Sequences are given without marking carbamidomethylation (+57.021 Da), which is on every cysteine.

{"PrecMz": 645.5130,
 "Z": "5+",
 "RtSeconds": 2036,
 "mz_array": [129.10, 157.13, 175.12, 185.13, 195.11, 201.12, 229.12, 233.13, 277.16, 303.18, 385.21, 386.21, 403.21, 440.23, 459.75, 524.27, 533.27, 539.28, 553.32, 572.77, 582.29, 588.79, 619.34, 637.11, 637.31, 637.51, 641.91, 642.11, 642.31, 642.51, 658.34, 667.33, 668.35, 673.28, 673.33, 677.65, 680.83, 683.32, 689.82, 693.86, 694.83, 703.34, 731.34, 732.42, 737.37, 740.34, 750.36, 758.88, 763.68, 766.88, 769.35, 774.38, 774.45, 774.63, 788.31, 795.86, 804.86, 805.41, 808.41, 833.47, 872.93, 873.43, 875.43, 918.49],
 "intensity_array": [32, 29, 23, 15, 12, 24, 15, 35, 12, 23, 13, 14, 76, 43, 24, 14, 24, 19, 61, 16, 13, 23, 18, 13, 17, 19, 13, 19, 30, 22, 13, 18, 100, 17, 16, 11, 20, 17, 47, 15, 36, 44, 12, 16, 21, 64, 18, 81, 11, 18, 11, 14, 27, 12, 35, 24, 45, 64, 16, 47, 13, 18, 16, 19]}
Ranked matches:
* (+43.01)-SAAREDDSIRPFKVETSDEEIHDLHQR (confidence 99%)
Error: -0.1 ppm
Intensity explained: 65%
Bonds covered: 16 of 26
Stretches of unproven order: S1-D7, S8-R10, P11-F12, S17-D18
Interpreted peaks: 175.12 y1; 303.18 y2; 440.23 y3; 553.32 y4; 277.16 y4++; 668.35 y5; 805.41 y6; 403.21 y6++; 918.49 y7; 459.75 y7++; 524.27 y8++; 588.79 y9++; 689.82 y11++; 740.34 y12++; 804.86 y13++; 788.31 b7; 572.77 b10++; 694.83 b12++; 758.88 b13++; 808.41 b14++; 539.28 b14+++; 872.93 b15++; 582.29 b15+++; 683.32 b18+++; 769.35 b20+++; 731.34 y12-H2O++; 795.86 y13-H2O++; 750.36 b13-NH3++; 641.91 precursor-H2O^5; 642.11 precursor-NH3^5; 201.12 SI internal; 229.12 VE internal; 642.31 precursor-NH3^5 isotope; 642.51 precursor-NH3^5 2nd isotope; 873.43 b15++ isotope

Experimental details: Sample species: Homo sapiens. Recorded for this sample: clinical group: histologically normal; time: fetal; material: testis; extract: basic reversed-phase peptide fractionation; method: basic reversed-phase fractionation, LTQ Orbitrap Elite; fraction: 28. Proteolytic enzyme: trypsin. Fragmentation was carried out by HCD.